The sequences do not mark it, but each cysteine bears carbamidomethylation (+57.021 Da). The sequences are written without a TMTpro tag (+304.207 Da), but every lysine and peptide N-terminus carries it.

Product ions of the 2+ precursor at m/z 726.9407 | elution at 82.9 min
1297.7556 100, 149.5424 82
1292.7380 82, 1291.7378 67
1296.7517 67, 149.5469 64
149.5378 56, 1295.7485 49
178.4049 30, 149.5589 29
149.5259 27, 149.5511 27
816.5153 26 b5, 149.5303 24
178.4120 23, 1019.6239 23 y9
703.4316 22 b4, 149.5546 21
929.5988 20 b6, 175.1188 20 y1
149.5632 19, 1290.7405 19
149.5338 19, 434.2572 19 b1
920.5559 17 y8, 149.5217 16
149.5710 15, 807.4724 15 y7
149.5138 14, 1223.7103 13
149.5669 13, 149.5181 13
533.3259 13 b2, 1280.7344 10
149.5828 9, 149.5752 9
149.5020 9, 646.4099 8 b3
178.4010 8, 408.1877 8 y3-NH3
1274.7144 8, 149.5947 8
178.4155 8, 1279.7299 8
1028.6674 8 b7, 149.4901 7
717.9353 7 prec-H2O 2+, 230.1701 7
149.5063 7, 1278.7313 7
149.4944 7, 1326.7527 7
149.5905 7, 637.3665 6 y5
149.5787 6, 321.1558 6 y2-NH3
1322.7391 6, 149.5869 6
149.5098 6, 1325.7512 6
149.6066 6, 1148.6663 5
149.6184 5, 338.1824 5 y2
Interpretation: EVLGILVSYR 99%
Explained intensity: 17% | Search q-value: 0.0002 | Residues the ladder does not order: none

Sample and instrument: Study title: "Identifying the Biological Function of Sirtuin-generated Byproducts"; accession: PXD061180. The biological material was derived from Homo sapiens. The sample: strain: HCT116; material: cell lysate; extract: soluble fraction after 48-58 °C heat gradient; multiplexed treatments: water control, O-acetyl-ADP-ribose, ADP-ribose, nicotinamide, NAD, AMP (1 mM each). Proteins were subjected to digestion with trypsin. Measured on Orbitrap Fusion Lumos (HCD).